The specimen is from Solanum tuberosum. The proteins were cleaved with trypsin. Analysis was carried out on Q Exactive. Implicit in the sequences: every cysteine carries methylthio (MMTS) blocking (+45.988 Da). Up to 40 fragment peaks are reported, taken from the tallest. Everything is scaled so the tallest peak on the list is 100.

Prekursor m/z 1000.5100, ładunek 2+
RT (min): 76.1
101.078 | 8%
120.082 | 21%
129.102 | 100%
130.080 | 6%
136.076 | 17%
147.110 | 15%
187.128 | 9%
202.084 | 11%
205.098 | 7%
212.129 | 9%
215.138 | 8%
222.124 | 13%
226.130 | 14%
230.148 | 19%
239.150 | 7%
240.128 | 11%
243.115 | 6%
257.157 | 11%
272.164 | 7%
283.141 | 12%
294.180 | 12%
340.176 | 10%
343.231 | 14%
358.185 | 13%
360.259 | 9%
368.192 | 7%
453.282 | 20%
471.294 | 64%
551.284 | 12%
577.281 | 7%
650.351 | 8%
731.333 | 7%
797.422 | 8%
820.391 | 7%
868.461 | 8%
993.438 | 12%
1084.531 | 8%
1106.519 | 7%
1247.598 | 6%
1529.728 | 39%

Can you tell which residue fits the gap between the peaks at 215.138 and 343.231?
The spacing of 128.093 matches lysine (K), whose residue mass is 128.095.

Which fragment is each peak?
294.180 y2 | 551.284 y4 | 650.351 y5 | 797.422 y6 | 868.461 y7 | 1084.531 y9 | 1247.598 y10 | 1529.728 y13 | 215.138 b2 | 343.231 b3 | 471.294 b4 | 129.102 y1-H2O | 820.391 y14-H2O++ | 453.282 b4-H2O | 283.141 internal-QPG | 120.082 immonium F | 136.076 immonium Y

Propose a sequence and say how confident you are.
ITKQPGQYSEAFVEQFK
Posterior probability: 99%

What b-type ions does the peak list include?
b2, b3 and b4.

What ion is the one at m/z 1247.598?
m/z 1247.598 is y10: the last 10 residues (YSEAFVEQFK), charge 1+.

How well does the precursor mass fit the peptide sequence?
The error is +0.2 ppm relative to the theoretical m/z of 1000.5098.